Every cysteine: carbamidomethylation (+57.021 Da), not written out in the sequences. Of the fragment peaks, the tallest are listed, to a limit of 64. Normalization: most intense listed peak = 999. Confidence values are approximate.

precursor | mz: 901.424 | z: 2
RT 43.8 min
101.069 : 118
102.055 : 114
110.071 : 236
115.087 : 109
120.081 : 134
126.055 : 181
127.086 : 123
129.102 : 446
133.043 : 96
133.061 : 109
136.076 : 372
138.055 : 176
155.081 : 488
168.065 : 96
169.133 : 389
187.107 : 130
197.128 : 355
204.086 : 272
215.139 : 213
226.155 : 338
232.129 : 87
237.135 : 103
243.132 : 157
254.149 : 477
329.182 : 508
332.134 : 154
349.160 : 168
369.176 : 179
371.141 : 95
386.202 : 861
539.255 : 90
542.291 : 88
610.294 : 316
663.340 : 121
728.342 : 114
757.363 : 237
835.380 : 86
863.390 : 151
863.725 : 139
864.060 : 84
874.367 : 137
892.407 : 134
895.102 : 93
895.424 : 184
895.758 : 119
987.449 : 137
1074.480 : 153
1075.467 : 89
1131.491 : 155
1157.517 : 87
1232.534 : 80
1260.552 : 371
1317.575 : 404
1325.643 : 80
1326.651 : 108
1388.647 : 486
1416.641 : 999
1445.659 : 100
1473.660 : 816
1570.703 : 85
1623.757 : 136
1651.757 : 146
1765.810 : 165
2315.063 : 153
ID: LEGEECRLSGEGVGPVN
Probability correct: 99%
Also possible: nothing close
PTMs: only the fixed ones
Calculated monoisotopic mass: 1800.8312 Da
Matched intensity: 60%
Bond coverage: 11 of 16
Measured neutral mass: 1800.833 Da
What each peak is: y1 at 133.061, y2 at 232.129, y3 at 329.182, y4 at 386.202, y6 at 542.291, b2 at 243.132, b7 at 874.367, b8 at 987.449, b9 at 1074.480, b10 at 1131.491, b11 at 1260.552, b12 at 1317.575, b13 at 1416.641, b14 at 1473.660, b15 at 1570.703, b16(2+) at 835.380, y4-17 at 369.176, b16-18 at 1651.757, a2 at 215.139, a13 at 1388.647, a14 at 1445.659, prec-18(2+) at 892.407, int GP-28 at 127.086, int GP at 155.081, int PV-28 at 169.133, int PV at 197.128, int VGP at 254.149, imm E at 102.055, imm C(cam) at 133.043

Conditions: The sample under study is from Mus musculus. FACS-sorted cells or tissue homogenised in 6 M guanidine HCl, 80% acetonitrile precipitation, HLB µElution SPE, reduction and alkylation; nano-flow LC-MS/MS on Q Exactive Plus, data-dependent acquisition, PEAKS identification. Data were acquired on peptides that had not been treated with a protease.